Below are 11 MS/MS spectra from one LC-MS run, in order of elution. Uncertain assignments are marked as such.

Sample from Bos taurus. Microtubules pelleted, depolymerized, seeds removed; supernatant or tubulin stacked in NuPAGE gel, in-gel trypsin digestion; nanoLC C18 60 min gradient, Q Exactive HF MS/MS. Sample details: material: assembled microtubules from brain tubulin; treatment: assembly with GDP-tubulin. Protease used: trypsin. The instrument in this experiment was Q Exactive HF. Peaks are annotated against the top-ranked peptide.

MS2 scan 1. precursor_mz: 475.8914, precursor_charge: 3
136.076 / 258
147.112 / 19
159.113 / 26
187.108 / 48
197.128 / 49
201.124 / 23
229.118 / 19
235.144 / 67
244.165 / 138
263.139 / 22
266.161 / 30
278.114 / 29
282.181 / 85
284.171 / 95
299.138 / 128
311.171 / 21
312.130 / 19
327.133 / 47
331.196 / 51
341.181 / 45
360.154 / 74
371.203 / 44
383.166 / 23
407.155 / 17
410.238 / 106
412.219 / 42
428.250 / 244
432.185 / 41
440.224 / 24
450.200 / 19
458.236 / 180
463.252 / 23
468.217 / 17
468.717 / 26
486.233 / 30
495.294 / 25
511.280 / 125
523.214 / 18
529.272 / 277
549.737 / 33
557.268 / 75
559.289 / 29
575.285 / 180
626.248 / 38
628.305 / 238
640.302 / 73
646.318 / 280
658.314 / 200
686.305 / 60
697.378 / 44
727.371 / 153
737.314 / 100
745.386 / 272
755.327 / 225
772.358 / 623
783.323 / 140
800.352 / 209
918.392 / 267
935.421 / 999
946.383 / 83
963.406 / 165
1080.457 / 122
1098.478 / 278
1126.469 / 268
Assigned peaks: 935.421 [y(8)+], 772.358 [y(7)+], 1098.478 [y(9)+], 529.272 [y(5)+], 918.392 [y(8)-NH3+], 136.076 [Imm-Y], 755.327 [y(7)-NH3+], 658.314 [y(6)+], 458.236 [y(4)+], 299.138 [int(YY-CO)], 284.171 [y(2)+], 640.302 [y(6)-H2O+], 235.144 [int(VY-CO)], 187.108 [int(SV)], 327.133 [int(YY)], 371.203 [y(3)+], 266.161 [y(2)-H2O+], 278.114 [int(YN)], 159.113 [int(SV-CO)], 440.224 [y(4)-H2O+], 201.124 [a(2)+], 383.166 [int(ASSH)], 263.139 [int(VY)], 229.118 [b(2)+], 312.130 [int(SSH)], 147.112 [y(1)+], 407.155 [int(YNE)], 468.217 [y(8)++]
Call: (+27.99)-ISVYYNEASSHK
ID confidence: tentative, 60%
Lower-ranked matches: IS(+27.99)VYYNEASSHK [doubtful, 25%]; something else [doubtful, 15%]

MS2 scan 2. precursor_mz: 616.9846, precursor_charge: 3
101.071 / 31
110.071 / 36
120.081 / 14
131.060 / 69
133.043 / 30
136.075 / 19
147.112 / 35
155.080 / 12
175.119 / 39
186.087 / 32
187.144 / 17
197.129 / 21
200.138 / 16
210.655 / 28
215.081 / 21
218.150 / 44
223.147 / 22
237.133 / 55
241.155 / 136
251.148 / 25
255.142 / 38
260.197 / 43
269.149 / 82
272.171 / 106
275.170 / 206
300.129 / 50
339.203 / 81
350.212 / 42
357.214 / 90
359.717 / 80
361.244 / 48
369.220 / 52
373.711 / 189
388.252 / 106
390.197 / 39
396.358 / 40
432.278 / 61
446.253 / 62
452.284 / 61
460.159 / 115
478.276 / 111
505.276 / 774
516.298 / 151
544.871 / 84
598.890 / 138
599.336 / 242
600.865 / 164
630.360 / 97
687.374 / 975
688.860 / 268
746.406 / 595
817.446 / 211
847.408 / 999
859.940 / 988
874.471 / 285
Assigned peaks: 847.408 [y(8)+], 687.374 [y(7)+], 505.276 [b(4)+], 746.406 [b(6)+], 874.471 [b(8)+], 817.446 [b(7)+], 275.170 [y(3)+], 373.711 [b(6)++], 241.155 [a(2)+], 460.159 [int(QC(+57.02)GN)], 478.276 [int(VHLQ)], 388.252 [y(4)+], 630.360 [y(6)+], 269.149 [b(2)+], 237.133 [int(VH)], 300.129 [int(GNQ)], 218.150 [y(2)+], 350.212 [b(3)-H2O+], 110.071 [Imm-H], 147.112 [y(1)+], 186.087 [int(GQ)], 101.071 [Imm-Q], 133.043 [Imm-C(cam)], 251.148 [int(HL)], 200.138 [y(2)-H2O+]
Call: (+26.02)-EIVHLQAGQC(+57.02)GNQIGAK
ID confidence: tentative, 45%
Lower-ranked matches: (+26.02)-EIVHIQAGQC(+57.02)GNQIGAK [tentative, 45%]

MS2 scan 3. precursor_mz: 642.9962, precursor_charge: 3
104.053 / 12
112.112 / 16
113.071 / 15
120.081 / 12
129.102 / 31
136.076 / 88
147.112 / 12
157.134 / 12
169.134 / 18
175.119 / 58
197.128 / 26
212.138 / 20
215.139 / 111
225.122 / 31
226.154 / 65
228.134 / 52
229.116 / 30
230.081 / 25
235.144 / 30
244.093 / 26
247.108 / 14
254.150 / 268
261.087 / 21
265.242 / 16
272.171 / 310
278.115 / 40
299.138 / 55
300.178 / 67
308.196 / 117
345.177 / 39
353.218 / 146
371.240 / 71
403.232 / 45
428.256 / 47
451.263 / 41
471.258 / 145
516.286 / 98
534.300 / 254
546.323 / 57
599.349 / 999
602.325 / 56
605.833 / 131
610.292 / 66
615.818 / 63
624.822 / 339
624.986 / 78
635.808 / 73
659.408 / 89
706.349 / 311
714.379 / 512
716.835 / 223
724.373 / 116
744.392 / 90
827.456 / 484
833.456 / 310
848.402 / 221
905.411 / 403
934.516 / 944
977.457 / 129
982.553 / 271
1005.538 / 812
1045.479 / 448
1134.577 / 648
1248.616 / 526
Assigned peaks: 934.516 [y(8)+], 1005.538 [y(9)+], 1134.577 [y(10)+], 1248.616 [y(11)+], 905.411 [b(7)-NH3+], 624.822 [y(11)++], 706.349 [y(12)++], 272.171 [y(2)+], 833.456 [y(7)+], 254.150 [b(2)+], 534.300 [y(4)+], 353.218 [b(3)+], 516.286 [b(4)+], 136.076 [Imm-Y], 371.240 [y(3)+], 226.154 [a(2)+], 615.818 [y(11)-H2O++], 175.119 [y(1)+], 278.115 [int(YN)], 197.128 [int(VP)], 244.093 [int(NE)], 169.134 [int(VP-CO)], 112.112 [a(1)+]
Call: (+26.02)-INVYYNEATGNKYVPR
ID confidence: fairly confident, 85%
Lower-ranked matches: something else [doubtful, 15%]
Precursor mass error: +1.7 ppm
Cleavages seen: 12 of 15
Residues the ladder does not order: I1-N2, G10-K12

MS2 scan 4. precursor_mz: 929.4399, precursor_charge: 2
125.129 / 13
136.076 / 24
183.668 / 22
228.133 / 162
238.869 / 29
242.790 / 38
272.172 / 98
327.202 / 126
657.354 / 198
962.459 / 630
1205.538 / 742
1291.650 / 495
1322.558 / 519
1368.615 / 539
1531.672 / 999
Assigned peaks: 1531.672 [y(13)+], 1205.538 [y(11)+], 962.459 [y(9)+], 1368.615 [y(12)+], 228.133 [b(2)+], 327.202 [b(3)+], 272.172 [y(2)+], 136.076 [Imm-Y]
Call: INVYYNEAT(+27.99)GGNYVPR
ID confidence: doubtful, 35%
Lower-ranked matches: something else [leaning, 65%]

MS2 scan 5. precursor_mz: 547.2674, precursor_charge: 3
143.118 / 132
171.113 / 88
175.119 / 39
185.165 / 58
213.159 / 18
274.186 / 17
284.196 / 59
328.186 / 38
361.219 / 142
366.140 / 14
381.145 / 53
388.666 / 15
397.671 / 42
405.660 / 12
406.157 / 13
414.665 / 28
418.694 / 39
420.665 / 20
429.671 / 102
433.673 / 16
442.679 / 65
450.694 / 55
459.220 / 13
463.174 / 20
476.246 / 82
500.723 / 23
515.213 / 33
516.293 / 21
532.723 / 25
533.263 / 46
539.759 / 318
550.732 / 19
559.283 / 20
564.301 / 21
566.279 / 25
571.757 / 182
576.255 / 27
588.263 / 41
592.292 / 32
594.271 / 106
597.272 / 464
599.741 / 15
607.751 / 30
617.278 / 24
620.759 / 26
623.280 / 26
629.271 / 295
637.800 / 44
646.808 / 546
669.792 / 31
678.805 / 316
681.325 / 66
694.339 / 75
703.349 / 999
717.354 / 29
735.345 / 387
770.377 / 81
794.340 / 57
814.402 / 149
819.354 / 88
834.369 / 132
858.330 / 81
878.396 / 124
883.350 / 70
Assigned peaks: 703.349 [y(13)-CH4SO++], 646.808 [y(12)-CH4SO++], 597.272 [y(11)-CH4SO++], 735.345 [y(13)++], 539.759 [y(10)-CH4SO++], 678.805 [y(12)++], 629.271 [y(11)++], 571.757 [y(10)++], 814.402 [y(8)-CH4SO+], 361.219 [y(3)+], 143.118 [a(2)+], 878.396 [y(8)+], 171.113 [b(2)+], 476.246 [y(4)+], 284.196 [b(3)+], 175.119 [y(1)+], 328.186 [int(LVD)], 515.213 [y(9)++], 717.354 [y(7)-CH4SO+], 620.759 [y(11)-NH3++], 623.280 [y(5)+], 559.283 [y(5)-CH4SO+], 274.186 [y(2)+], 459.220 [y(4)-NH3+]
Call: AVLVDLEPGTM(+15.99)DSVR, carrying a sodium ion in place of a proton (+21.982 Da) at an undetermined site
ID confidence: fairly confident, 85%
Lower-ranked matches: something else [doubtful, 15%]

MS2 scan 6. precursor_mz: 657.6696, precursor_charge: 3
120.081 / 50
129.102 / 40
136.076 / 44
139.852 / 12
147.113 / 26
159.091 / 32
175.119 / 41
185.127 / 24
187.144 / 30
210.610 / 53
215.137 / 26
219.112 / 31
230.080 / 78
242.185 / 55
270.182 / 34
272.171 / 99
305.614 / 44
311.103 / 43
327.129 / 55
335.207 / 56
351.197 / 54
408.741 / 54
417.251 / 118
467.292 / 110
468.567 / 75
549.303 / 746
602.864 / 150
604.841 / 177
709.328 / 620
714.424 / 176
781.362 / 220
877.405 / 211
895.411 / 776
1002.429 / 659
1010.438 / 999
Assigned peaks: 1010.438 [y(8)+], 895.411 [y(7)+], 549.303 [y(5)+], 709.328 [y(6)+], 877.405 [y(7)-H2O+], 714.424 [b(6)+], 351.197 [y(3)+], 120.081 [Imm-F], 129.102 [y(1)-H2O+], 159.091 [Imm-W], 147.113 [y(1)+]
Call: TKRSIQFVDWC(+57.02)PTGFK selected as M+1
ID confidence: fairly confident, 90%
Cleavages seen: 7 of 15
Residues the ladder does not order: T1-Q6, F7-V8, P12-T13, G14-F15

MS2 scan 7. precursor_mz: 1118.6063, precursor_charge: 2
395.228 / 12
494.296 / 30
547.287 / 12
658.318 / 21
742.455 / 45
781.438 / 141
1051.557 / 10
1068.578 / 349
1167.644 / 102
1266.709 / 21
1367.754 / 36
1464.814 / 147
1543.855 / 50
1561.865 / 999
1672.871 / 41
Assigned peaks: 1561.865 [y(15)+], 1068.578 [y(10)+], 1464.814 [y(14)+], 781.438 [y(15)++], 1167.644 [y(11)+], 1543.855 [y(15)-H2O+], 742.455 [y(6)+], 1367.754 [y(13)+], 494.296 [int(PPTVV)], 658.318 [b(6)-NH3+], 1266.709 [y(12)+], 547.287 [b(5)+], 395.228 [int(PPTV)], 1051.557 [b(10)-H2O+]
Call: VGINYQPPTVVPGGDLAK(+27.99)VQR
ID confidence: doubtful, 35%
Lower-ranked matches: something else [leaning, 65%]

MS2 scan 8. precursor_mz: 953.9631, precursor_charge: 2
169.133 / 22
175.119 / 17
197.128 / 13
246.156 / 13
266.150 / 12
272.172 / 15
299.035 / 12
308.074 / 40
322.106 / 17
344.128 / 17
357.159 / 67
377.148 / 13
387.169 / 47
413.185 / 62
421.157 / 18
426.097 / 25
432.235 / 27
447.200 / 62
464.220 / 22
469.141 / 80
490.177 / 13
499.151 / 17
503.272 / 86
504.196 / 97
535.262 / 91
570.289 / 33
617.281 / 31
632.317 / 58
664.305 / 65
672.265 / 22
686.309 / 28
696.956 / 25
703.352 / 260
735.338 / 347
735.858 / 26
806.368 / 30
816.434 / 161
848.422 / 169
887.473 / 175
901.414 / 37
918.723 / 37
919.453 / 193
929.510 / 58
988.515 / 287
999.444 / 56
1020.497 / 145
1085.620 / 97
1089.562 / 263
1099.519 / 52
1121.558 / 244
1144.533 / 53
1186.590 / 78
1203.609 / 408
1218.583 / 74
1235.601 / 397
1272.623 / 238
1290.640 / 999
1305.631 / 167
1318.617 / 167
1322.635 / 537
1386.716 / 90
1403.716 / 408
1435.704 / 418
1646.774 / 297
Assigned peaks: 1290.640 [y(12)+], 1203.609 [y(11)+], 1403.716 [y(13)+], 988.515 [y(9)+], 1089.562 [y(10)+], 703.352 [y(6)+], 1272.623 [y(12)-H2O+], 887.473 [y(8)+], 816.434 [y(7)+], 504.196 [b(4)+], 503.272 [y(4)+], 1186.590 [y(11)-NH3+], 357.159 [b(3)+], 632.317 [y(5)+], 387.169 [int(EAW)], 308.074 [int(C(+57.02)M(+15.99))], 617.281 [b(5)+], 432.235 [y(3)+], 169.133 [a(2)+], 421.157 [int(C(+57.02)M(+15.99)L)], 175.119 [y(1)+], 246.156 [y(2)+], 197.128 [b(2)+]
Call: (+26.02)-AVC(+57.02)M(+15.99)LSNTTAIAEAWAR
ID confidence: leaning, 80%
Lower-ranked matches: something else [doubtful, 20%]

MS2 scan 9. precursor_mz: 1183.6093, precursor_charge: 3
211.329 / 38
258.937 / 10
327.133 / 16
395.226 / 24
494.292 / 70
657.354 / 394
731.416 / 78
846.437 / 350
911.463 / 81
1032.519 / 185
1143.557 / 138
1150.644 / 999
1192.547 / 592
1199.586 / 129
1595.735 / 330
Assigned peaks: 1150.644 [y(12)+], 1192.547 [b(9)+], 657.354 [y(7)+], 846.437 [b(7)+], 1032.519 [b(8)+], 1199.586 [b(20)++], 911.463 [b(15)++], 731.416 [b(6)+], 494.292 [int(PPTVV)], 395.226 [int(PPTV)]
Call: RSIQFVDWC(+57.02)PTGFKVGIN(+0.98)YQPPTVVPGGDLAK selected as M+1
ID confidence: tentative, 40%
Lower-ranked matches: RSIQFVDWC(+57.02)PTGFKVGINYQ(+0.98)PPTVVPGGDLAK selected as M+1 [doubtful, 15%]; RSIQFVDWC(+57.02)PTGFKVGINYQPPTVVPGGDLAK selected as M+2 [doubtful, 5%]; something else [tentative, 40%]

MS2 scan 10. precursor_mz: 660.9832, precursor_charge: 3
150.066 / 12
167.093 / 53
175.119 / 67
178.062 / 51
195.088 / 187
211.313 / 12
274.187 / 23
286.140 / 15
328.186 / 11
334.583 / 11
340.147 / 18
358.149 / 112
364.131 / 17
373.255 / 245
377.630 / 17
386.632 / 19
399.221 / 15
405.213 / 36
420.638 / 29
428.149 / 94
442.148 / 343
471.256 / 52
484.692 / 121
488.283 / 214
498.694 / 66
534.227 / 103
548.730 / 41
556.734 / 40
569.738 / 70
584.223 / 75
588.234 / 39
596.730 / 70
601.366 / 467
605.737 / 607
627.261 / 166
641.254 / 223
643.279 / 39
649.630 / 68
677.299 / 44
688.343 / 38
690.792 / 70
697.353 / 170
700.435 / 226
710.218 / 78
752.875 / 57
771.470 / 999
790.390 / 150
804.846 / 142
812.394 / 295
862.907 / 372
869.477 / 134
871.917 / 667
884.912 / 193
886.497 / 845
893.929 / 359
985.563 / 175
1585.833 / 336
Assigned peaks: 771.470 [y(7)+], 886.497 [y(8)+], 605.737 [b(11)++], 601.366 [y(5)+], 893.929 [y(16)++], 442.148 [b(8)++], 812.394 [y(15)++], 373.255 [y(3)+], 700.435 [y(6)+], 641.254 [b(12)++], 488.283 [y(4)+], 195.088 [b(2)+], 985.563 [y(9)+], 697.353 [y(13)++], 804.846 [b(15)++], 869.477 [y(8)-NH3+], 358.149 [b(3)+], 596.730 [b(11)-H2O++], 690.792 [b(13)++], 175.119 [y(1)+], 498.694 [b(9)++], 752.875 [y(14)-H2O++], 167.093 [a(2)+], 471.256 [y(4)-NH3+], 588.234 [b(5)+], 688.343 [y(13)-H2O++], 274.187 [y(2)+], 399.221 [int(LVDA)], 286.140 [int(VDA)], 328.186 [int(LVD)]
Call: GHYTEGAELVDAVLDVVR, carrying a calcium ion in place of two protons (+37.947 Da) at an undetermined site
ID confidence: fairly confident, 90%

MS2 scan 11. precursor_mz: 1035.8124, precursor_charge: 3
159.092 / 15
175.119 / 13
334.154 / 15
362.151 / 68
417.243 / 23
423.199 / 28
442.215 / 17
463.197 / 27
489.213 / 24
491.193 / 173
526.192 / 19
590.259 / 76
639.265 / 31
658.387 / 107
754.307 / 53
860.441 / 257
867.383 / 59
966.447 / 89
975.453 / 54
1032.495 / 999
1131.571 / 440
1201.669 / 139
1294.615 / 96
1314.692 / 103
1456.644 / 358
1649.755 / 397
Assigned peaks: 1032.495 [y(9)+], 1131.571 [y(10)+], 1649.755 [y(15)+], 1456.644 [b(12)+], 860.441 [y(7)+], 491.193 [b(3)+], 658.387 [y(5)+], 1294.615 [y(11)+], 590.259 [b(4)+], 362.151 [b(2)+], 423.199 [int(HGID)], 463.197 [a(3)+], 417.243 [y(3)+], 159.092 [Imm-W], 334.154 [a(2)+], 175.119 [y(1)+]
Call: (+27.99)-FWEVISDEHGIDPSGNYVGDSDLQLER
ID confidence: doubtful, 35%
Lower-ranked matches: something else [leaning, 65%]